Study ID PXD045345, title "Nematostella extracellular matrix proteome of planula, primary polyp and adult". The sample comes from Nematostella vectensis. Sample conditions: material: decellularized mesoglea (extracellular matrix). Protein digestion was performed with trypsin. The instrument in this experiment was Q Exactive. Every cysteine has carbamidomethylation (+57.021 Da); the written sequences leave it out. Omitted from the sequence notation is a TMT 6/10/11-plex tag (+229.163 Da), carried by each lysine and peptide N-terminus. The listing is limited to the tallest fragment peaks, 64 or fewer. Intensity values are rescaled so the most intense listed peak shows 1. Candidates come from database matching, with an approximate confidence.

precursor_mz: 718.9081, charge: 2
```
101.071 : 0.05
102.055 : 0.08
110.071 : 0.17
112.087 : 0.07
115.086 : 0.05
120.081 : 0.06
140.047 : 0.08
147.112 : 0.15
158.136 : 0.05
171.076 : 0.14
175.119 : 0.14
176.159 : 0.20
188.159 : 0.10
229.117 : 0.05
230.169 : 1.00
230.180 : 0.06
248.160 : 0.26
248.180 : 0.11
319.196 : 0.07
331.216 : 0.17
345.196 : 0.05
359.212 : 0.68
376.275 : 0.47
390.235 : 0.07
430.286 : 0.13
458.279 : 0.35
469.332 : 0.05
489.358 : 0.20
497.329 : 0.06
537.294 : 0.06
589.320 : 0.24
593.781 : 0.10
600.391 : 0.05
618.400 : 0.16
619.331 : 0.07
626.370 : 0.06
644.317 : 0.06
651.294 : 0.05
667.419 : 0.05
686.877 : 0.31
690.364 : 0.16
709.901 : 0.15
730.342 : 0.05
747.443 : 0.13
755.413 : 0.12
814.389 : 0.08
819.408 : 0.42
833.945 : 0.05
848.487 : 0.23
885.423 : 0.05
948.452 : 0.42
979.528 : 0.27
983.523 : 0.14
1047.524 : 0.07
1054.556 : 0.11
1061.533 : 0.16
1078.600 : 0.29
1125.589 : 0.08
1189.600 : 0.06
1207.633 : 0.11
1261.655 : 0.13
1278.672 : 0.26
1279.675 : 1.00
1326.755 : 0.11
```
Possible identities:
1) EVMTEELK	99%
Modifications: only the fixed ones | Elemental formula: C57[13C]8H111N11[15N]2O20S | Monoisotopic mass: 1435.7998 Da | Matched intensity: 52% | Cleavages seen: 7 of 7 | From protein: C-Jun-amino-terminal kinase-interacting protein 4 (NEMVEDRAFT_v1g87399, A7RNC5) | Species: Nematostella vectensis
Interpreted peaks:
```
101.071 : 0.05 = n/a
102.055 : 0.08 = imm(E)
110.071 : 0.17 = n/a
112.087 : 0.07 = n/a
115.086 : 0.05 = n/a
120.081 : 0.06 = n/a
140.047 : 0.08 = n/a
147.112 : 0.15 = n/a
158.136 : 0.05 = n/a
171.076 : 0.14 = n/a
175.119 : 0.14 = n/a
176.159 : 0.20 = n/a
188.159 : 0.10 = n/a
229.117 : 0.05 = n/a
230.169 : 1.00 = whole tag
230.180 : 0.06 = n/a
248.160 : 0.26 = n/a
248.180 : 0.11 = n/a
319.196 : 0.07 = n/a
331.216 : 0.17 = a1
345.196 : 0.05 = n/a
359.212 : 0.68 = b1
376.275 : 0.47 = y1
390.235 : 0.07 = n/a
430.286 : 0.13 = a2
458.279 : 0.35 = b2
469.332 : 0.05 = n/a
489.358 : 0.20 = y2
497.329 : 0.06 = n/a
537.294 : 0.06 = n/a
589.320 : 0.24 = b3
593.781 : 0.10 = n/a
600.391 : 0.05 = y3-18
618.400 : 0.16 = y3
619.331 : 0.07 = n/a
626.370 : 0.06 = n/a
644.317 : 0.06 = n/a
651.294 : 0.05 = n/a
667.419 : 0.05 = n/a
686.877 : 0.31 = n/a
690.364 : 0.16 = b4
709.901 : 0.15 = precursor-18^2
730.342 : 0.05 = n/a
747.443 : 0.13 = y4
755.413 : 0.12 = n/a
814.389 : 0.08 = n/a
819.408 : 0.42 = b5
833.945 : 0.05 = n/a
848.487 : 0.23 = y5
885.423 : 0.05 = n/a
948.452 : 0.42 = b6
979.528 : 0.27 = y6
983.523 : 0.14 = n/a
1047.524 : 0.07 = n/a
1054.556 : 0.11 = n/a
1061.533 : 0.16 = b7
1078.600 : 0.29 = y7
1125.589 : 0.08 = n/a
1189.600 : 0.06 = n/a
1207.633 : 0.11 = n/a
1261.655 : 0.13 = n/a
1278.672 : 0.26 = n/a
1279.675 : 1.00 = n/a
1326.755 : 0.11 = n/a
```